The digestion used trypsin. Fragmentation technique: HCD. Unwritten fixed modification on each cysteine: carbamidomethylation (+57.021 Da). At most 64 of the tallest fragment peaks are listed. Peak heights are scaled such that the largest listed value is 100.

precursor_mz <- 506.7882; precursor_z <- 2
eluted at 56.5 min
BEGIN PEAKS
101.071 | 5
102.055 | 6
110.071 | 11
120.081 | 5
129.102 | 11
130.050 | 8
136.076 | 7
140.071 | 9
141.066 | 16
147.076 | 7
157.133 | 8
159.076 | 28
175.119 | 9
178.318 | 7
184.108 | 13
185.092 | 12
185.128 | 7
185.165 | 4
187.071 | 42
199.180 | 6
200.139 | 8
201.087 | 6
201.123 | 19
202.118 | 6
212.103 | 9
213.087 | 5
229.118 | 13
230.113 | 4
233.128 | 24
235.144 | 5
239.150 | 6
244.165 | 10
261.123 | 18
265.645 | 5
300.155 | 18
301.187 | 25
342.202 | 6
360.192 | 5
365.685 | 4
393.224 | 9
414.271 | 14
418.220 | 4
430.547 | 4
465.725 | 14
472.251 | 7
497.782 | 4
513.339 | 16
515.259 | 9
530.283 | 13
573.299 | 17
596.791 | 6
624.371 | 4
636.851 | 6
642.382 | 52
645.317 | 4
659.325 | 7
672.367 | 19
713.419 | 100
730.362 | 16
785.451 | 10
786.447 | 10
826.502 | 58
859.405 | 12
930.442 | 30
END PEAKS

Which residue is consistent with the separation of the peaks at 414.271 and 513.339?
Gap of 99.068 observed, consistent with residue mass 99.068 for valine (V).

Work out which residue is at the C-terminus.
Lysine (K).

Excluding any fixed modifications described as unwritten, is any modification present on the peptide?
No reportable modification.

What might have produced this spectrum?
GELAEVLGPK
ID confidence: 0.99

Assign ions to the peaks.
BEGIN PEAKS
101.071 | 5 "none"
102.055 | 6 "E immonium"
110.071 | 11 "none"
120.081 | 5 "none"
129.102 | 11 "y1-H2O+"
130.050 | 8 "none"
136.076 | 7 "none"
140.071 | 9 "none"
141.066 | 16 "none"
147.076 | 7 "none"
157.133 | 8 "internal LA-CO"
159.076 | 28 "a2+"
175.119 | 9 "none"
178.318 | 7 "none"
184.108 | 13 "none"
185.092 | 12 "none"
185.128 | 7 "internal LA"
185.165 | 4 "none"
187.071 | 42 "b2+"
199.180 | 6 "none"
200.139 | 8 "none"
201.087 | 6 "internal AE"
201.123 | 19 "internal EV-CO"
202.118 | 6 "none"
212.103 | 9 "none"
213.087 | 5 "none"
229.118 | 13 "internal EV"
230.113 | 4 "none"
233.128 | 24 "none"
235.144 | 5 "none"
239.150 | 6 "none"
244.165 | 10 "y2+"
261.123 | 18 "none"
265.645 | 5 "none"
300.155 | 18 "b3+"
301.187 | 25 "y3+"
342.202 | 6 "internal EVL"
360.192 | 5 "none"
365.685 | 4 "none"
393.224 | 9 "none"
414.271 | 14 "y4+"
418.220 | 4 "none"
430.547 | 4 "none"
465.725 | 14 "none"
472.251 | 7 "none"
497.782 | 4 "parent-H2O++"
513.339 | 16 "y5+"
515.259 | 9 "none"
530.283 | 13 "none"
573.299 | 17 "none"
596.791 | 6 "none"
624.371 | 4 "y6-H2O+"
636.851 | 6 "none"
642.382 | 52 "y6+"
645.317 | 4 "none"
659.325 | 7 "none"
672.367 | 19 "none"
713.419 | 100 "y7+"
730.362 | 16 "none"
785.451 | 10 "none"
786.447 | 10 "none"
826.502 | 58 "y8+"
859.405 | 12 "none"
930.442 | 30 "none"
END PEAKS